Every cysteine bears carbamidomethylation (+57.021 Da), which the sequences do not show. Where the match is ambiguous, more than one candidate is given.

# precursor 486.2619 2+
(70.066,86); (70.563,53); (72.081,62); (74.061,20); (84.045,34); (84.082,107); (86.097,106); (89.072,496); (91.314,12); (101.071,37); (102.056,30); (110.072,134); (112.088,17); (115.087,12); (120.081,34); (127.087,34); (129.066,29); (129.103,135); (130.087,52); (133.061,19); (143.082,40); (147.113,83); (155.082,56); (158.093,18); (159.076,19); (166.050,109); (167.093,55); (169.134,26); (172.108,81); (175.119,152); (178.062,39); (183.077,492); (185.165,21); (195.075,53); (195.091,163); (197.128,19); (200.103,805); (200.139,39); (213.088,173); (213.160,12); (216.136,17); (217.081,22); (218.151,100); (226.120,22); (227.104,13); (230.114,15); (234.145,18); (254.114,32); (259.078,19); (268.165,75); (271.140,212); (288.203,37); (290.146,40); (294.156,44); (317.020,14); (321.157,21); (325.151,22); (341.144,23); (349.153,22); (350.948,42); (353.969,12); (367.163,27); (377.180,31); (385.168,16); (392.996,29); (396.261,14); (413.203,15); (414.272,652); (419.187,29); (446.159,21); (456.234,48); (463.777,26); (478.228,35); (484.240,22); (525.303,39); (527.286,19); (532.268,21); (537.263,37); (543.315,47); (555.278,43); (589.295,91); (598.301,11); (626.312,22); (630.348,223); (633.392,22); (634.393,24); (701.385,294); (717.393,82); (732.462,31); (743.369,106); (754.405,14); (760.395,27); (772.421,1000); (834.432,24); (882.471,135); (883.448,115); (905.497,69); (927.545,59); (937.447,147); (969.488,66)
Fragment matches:
147.11: y(1) +K
218.15: y(2) +A
414.27: y(4) +PV
543.32: y(5) +E
630.35: y(6) +S
701.39: y(7) +A
772.42: y(8) +A
200.10: b(2) +AQ
271.14: b(3) +A
129.10: y(1)-H2O
130.09: y(1)-NH3
200.14: y(2)-H2O
396.26: y(4)-H2O
525.30: y(5)-H2O
754.41: y(8)-H2O
882.47: y(9)-H2O
883.45: y(9)-NH3
183.08: b(2)-NH3
254.11: b(3)-NH3
325.15: b(4)-NH3
172.11: a(2)
115.09: internal-AA-CO
143.08: internal-AA
159.08: internal-AS
169.13: internal-PV-CO
197.13: internal-PV
217.08: internal-SE
227.10: internal-EP
230.11: internal-AAS
268.17: internal-PVA
413.20: internal-SEPV
70.07: imm(P)
72.08: imm(V)
84.05: imm(E-H2O)
84.08: imm(K-NH3)
101.07: imm(Q)
102.06: imm(E)
ID: AQAASEPVAK (99%)
Modified residues: none; Molecular formula: C41H70N12O15; Bonds covered: 7 of 9; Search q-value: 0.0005; Precursor neutral mass: 970.509 Da; Order not fixed by the main ion series: A1-Q2, P7-V8

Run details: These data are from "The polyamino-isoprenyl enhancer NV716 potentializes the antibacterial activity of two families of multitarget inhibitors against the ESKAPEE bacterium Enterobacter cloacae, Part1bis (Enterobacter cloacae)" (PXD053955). The biological material was derived from Enterobacter cloacae. Proteolysis: trypsin. For these measurements the instrument was Q Exactive Plus. Processing: isotope clusters collapsed and converted to charge 1; other peaks left as measured.